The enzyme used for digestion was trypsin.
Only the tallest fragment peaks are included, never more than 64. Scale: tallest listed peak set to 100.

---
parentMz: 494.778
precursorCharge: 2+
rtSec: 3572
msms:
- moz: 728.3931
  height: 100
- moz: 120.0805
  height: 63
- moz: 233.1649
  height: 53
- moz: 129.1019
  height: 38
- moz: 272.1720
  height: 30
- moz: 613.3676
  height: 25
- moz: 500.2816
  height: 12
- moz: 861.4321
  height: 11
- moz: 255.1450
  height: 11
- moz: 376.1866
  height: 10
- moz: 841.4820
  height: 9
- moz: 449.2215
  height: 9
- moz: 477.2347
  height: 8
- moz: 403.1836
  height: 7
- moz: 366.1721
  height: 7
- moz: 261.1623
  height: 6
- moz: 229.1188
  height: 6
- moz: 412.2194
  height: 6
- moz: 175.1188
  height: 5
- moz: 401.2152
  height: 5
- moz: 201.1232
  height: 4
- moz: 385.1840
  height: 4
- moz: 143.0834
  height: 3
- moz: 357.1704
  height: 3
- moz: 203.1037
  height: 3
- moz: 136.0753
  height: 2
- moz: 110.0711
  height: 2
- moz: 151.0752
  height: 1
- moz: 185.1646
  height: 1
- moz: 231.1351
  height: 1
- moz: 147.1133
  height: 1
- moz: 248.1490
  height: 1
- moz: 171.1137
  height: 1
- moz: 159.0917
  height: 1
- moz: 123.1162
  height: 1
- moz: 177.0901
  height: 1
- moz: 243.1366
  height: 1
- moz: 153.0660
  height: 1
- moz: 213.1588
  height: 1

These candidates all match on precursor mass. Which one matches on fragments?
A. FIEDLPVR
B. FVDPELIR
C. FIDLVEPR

Choice C, FIDLVEPR.

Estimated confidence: 99%
Annotated peaks: y1 = 175.12; y2 = 272.17; y3 = 401.22; y4 = 500.28; y5 = 613.37; y6 = 728.39; y7 = 841.48; b2 = 261.16; b3 = 376.19; y2-NH3 = 255.15; a2 = 233.16; LV-CO internal = 185.16; ID-CO internal = 201.12; LV internal = 213.16; ID internal = 229.12; imm(F) = 120.08